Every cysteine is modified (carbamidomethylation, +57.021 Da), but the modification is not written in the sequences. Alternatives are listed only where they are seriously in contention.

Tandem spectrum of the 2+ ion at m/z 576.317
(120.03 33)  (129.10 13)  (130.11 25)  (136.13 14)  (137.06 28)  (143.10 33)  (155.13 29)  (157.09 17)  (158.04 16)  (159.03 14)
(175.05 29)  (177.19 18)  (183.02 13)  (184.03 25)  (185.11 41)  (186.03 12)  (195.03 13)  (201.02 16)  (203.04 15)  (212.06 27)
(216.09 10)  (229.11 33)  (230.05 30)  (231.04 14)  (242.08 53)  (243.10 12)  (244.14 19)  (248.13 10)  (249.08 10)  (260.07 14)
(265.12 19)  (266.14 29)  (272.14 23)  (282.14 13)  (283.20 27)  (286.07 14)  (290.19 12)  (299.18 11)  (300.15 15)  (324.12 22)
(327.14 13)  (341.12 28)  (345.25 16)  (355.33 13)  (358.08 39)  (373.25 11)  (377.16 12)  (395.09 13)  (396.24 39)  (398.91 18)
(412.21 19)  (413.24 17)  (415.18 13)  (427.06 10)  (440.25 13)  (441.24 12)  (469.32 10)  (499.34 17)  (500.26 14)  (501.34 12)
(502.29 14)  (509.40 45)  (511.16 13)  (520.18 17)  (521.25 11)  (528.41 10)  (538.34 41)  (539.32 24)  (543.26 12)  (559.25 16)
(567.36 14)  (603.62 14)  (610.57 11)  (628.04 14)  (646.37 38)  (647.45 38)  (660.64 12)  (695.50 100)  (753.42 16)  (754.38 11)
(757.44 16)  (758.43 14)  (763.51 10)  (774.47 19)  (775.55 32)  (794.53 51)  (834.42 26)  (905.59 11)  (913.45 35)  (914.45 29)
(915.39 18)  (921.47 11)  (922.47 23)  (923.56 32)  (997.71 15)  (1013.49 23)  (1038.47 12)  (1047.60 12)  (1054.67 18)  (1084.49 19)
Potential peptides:
1) NNEVWLIQK[+8.0142], confident
Modifications: a heavy SILAC label on K9
Matched intensity: 25%
Cleavages seen: 7 of 8
Species: Homo sapiens
Precursor neutral mass: 1150.619 Da
Order not fixed by the main ion series: none
Marked peaks:
155.13 → y1
201.02 → a2
212.06 → b2-NH3
229.11 → b2
266.14 → y2-NH3
283.20 → y2
341.12 → b3-NH3
358.08 → b3
396.24 → y3
509.40 → y4
567.36 → prec-H2O(2+)
695.50 → y5
794.53 → y6
905.59 → y7-H2O
923.56 → y7

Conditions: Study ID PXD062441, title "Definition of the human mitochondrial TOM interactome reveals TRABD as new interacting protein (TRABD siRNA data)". The sample comes from Homo sapiens. Experimental condition: strain: HEK293 Flp-In T-REx; material: whole cell lysate; medium: SILAC DMEM high glucose with 10% dialyzed FBS; time: 72 h after siRNA transfection; silac mix: TRABD siRNA versus non-targeting siRNA. Proteins were cut into peptides with trypsin. These are HCD spectra acquired on Orbitrap Ascend. Low-resolution MS/MS; allow 0.5 m/z on fragment masses.